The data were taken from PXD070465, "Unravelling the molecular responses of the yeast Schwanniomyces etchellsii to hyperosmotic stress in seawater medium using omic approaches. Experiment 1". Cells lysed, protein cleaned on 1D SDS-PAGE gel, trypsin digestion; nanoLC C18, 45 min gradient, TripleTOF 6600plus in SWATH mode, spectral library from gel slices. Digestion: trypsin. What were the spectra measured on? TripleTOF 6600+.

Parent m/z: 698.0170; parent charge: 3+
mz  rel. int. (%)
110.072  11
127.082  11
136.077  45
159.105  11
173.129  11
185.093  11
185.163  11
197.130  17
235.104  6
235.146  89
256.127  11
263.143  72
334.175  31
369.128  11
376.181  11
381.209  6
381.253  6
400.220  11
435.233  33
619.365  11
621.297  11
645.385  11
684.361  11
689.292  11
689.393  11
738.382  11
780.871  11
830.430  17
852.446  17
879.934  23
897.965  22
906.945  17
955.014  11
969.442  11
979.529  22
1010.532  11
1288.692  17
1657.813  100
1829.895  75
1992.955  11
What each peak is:
ion	m/z
y_8	852.446
y_15(2+)	780.871
y_16 +P	1657.813
y_17(2+) +T	879.934
y_18 +A	1829.895
y_19 +Y	1992.955
b_2 +VY	263.143
b_3 +A	334.175
y_18-NH3(2+)	906.945
a_2	235.146
int(TPG)	256.127
int(PGSEHL)	621.297
imm. H	110.072
imm. Y	136.077
Plausible peptides:
#1 VYATPGSEHLGQYAADITAK	probable
Chemical formula: C93H142N24O31; Theoretical neutral mass: 2091.0273 Da; Precursor error: +0.9 ppm; Bond coverage: 6 of 19; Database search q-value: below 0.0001; Observed mass: 2091.029 Da